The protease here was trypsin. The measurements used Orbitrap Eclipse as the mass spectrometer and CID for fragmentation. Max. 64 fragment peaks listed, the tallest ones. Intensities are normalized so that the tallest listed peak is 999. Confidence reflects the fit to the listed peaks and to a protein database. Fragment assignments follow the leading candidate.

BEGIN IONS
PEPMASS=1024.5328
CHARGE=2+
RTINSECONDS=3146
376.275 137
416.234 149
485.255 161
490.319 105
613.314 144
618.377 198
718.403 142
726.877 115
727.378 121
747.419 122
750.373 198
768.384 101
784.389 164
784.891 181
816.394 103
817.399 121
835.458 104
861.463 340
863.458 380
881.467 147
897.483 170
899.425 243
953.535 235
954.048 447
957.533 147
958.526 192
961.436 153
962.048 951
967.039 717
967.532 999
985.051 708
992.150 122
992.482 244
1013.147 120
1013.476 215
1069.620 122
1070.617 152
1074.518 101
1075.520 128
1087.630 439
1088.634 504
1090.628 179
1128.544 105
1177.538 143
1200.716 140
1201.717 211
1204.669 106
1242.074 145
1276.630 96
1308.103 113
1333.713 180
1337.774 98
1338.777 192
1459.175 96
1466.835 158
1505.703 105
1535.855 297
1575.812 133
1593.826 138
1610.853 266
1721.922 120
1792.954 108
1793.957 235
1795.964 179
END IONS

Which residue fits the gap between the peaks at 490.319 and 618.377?
Observed difference: 128.058. Matching residue: glutamine (Q). Residue mass: 128.059.

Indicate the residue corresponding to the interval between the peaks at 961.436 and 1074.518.
The difference is 113.082, which corresponds to leucine or isoleucine (L/I), residue mass 113.084.

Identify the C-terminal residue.
Lysine, written K.

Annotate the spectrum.
376.28 is y1 | 490.32 is y2 | 618.38 is y3 | 747.42 is y4 | 861.46 is y5 | 1087.63 is y7 | 1200.72 is y8 | 1337.77 is y9 | 416.23 is b2 | 961.44 is b6 | 1074.52 is b7 | 1069.62 is y7-H2O | 485.26 is b3-H3PO4 | 613.31 is b4-H3PO4 | 750.37 is b5-H3PO4 | 863.46 is b6-H3PO4 | 1070.62 is y7-H2O 13C | 1075.52 is b7 13C | 1088.63 is y7 13C

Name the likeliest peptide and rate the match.
1) (tmt)-GES(ph)QHIILNEQNK(tmt), 0.99

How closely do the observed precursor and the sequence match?
+0.3 ppm, based on a calculated m/z of 1024.5325.

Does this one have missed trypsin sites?
There are none.

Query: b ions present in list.
b2, b6 and b7.